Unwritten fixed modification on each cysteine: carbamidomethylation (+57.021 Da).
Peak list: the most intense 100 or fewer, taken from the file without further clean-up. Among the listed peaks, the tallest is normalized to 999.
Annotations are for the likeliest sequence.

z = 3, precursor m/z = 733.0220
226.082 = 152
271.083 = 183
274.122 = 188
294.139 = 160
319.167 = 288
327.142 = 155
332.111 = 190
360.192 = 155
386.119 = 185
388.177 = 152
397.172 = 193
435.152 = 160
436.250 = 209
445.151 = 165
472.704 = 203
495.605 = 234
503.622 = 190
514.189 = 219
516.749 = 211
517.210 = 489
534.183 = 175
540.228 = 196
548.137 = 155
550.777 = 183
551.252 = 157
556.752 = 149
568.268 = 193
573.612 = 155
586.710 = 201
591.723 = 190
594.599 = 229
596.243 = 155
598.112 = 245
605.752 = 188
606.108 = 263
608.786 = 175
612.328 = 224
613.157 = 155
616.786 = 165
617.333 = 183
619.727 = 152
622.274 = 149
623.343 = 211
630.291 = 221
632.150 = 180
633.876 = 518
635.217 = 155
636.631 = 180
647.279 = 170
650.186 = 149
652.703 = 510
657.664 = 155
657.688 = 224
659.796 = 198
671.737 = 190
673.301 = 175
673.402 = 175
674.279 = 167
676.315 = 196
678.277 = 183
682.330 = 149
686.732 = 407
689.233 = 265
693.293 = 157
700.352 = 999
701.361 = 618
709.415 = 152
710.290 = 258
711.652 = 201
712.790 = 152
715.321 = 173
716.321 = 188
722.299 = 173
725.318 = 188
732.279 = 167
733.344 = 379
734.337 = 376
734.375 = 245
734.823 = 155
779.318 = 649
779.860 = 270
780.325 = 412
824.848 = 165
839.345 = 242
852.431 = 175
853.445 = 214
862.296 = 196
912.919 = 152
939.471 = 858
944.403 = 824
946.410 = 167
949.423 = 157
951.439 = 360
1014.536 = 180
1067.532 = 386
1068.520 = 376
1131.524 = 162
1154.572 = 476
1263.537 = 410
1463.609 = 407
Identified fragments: 472.704 is b(8)²⁺ | 556.752 is b(10)-H2O²⁺ | 623.343 is y(5) | 673.301 is b(12)²⁺ | 676.315 is y(12)-NH3²⁺ | 682.330 is b(6)-H2O | 700.352 is b(6) | 701.361 is b(6) 13C | 715.321 is b(13)-NH3²⁺ | 852.431 is y(7) | 939.471 is y(8) | 944.403 is b(8) | 1067.532 is y(9) | 1154.572 is y(10)
What it could be:
1) NHFTLSEDVSQSTQYLEAK (confidence 90%)
Modified residues: none | Chemical formula: C95H145N25O35 | Mass error: +4.9 ppm | Cleavages seen: 7 of 18 | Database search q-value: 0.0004 | Order taken from the database: N1-S6, E7-D8, T13-Q14, Y15-K19

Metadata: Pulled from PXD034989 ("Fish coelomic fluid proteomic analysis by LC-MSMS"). Digestion of the proteins employed trypsin. Instrument for these spectra: timsTOF Pro.